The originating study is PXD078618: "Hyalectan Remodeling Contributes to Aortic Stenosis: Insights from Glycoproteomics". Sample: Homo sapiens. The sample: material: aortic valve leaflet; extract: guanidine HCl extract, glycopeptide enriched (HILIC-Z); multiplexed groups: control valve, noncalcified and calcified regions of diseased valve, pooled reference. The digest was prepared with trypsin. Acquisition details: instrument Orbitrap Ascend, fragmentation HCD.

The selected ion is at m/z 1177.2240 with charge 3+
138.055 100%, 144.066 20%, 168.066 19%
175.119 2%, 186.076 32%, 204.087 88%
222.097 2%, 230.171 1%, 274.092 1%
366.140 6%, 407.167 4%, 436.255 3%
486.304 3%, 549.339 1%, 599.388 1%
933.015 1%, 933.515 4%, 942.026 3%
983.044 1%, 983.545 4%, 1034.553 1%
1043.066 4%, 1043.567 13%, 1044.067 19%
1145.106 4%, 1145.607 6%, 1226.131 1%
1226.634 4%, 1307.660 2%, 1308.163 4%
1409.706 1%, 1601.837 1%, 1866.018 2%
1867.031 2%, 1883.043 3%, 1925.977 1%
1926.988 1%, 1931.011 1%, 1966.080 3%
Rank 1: not identified
Measured neutral mass: 3528.650 Da